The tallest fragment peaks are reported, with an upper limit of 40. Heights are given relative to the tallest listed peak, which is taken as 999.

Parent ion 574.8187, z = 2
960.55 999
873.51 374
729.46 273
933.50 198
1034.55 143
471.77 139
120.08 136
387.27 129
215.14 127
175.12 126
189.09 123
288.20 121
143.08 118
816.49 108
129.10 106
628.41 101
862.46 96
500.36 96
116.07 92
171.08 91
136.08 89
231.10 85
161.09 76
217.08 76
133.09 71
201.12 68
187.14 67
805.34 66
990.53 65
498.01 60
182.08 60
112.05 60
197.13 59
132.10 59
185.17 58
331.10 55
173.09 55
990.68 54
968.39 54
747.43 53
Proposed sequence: STSGSTQLVLR
Reliability: almost certain, 99%
Also possible: nothing close
Mods: none
Elemental formula: C47H85N15O18
Theoretical neutral mass: 1147.6197 Da
Mass error: +2.7 ppm
Explained intensity: 55%
Protein match: F-box-like/WD repeat-containing protein TBL1XR1 (TBL1XR1, Q9BZK7)
Location: 202-212
Taxon: Homo sapiens
Precursor neutral mass: 1147.623 Da
Residues the ladder does not order: S1-T2
Annotated peaks:
* 175.12 = y1
* 288.20 = y2
* 387.27 = y3
* 500.36 = y4
* 628.41 = y5
* 729.46 = y6
* 816.49 = y7
* 873.51 = y8
* 960.55 = y9
* 189.09 = b2
* 471.77 = y9-H2O^2
* 171.08 = b2-H2O
* 161.09 = a2

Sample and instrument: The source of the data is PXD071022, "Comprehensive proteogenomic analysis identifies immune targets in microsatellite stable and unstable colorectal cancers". The sample comes from Homo sapiens. Conditions of this sample: material: primary tumor tissue (colon); clinical group: colorectal adenocarcinoma; extract: HLA class I peptides (W6/32 immunoprecipitation). Data were acquired on peptides that had not been treated with a protease. Instrument | Orbitrap Ascend.